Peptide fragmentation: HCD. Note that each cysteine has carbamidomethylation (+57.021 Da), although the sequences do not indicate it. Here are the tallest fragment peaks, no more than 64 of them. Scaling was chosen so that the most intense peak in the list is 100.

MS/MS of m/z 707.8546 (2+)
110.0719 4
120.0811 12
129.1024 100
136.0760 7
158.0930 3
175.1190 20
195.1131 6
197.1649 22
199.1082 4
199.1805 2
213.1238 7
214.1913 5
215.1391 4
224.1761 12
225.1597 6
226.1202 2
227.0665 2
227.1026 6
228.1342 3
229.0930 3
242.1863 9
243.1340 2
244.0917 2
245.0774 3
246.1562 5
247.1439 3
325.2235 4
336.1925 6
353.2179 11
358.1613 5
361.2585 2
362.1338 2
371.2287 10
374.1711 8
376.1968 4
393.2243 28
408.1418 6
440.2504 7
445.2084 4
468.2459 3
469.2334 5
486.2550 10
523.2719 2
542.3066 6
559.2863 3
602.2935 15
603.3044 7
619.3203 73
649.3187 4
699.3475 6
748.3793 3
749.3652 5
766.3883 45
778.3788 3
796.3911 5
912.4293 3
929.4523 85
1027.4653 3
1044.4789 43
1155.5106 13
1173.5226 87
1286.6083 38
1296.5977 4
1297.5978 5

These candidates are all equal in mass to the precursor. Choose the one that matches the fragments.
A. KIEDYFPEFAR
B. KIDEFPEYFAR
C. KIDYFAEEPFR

Which one? A, KIEDYFPEFAR. Match counts for b and y ions: 14 for A, 8 for B and 4 for C.

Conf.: very high, 99%
Marked peaks:
120.0811 → immonium F
136.0760 → immonium Y
158.0930 → y1-NH3
175.1190 → y1
199.1082 → int(PE-CO)
214.1913 → a2
215.1391 → int(IE-CO)
224.1761 → b2-H2O
225.1597 → b2-NH3
227.0665 → int(ED-H2O)
227.1026 → int(PE)
242.1863 → b2
243.1340 → int(IE)
245.0774 → int(ED)
246.1562 → y2
353.2179 → b3-H2O
358.1613 → int(IED)
371.2287 → b3
374.1711 → int(FPE)
376.1968 → y3-NH3
393.2243 → y3
408.1418 → int(EDY)
445.2084 → int(PEFA)
468.2459 → b4-H2O
469.2334 → b4-NH3
486.2550 → b4
602.2935 → y5-NH3
619.3203 → y5
649.3187 → b5
699.3475 → prec-NH3++
748.3793 → y6-H2O
749.3652 → y6-NH3
766.3883 → y6
778.3788 → b6-H2O
796.3911 → b6
912.4293 → y7-NH3
929.4523 → y7
1044.4789 → y8
1155.5106 → y9-H2O
1173.5226 → y9
1286.6083 → y10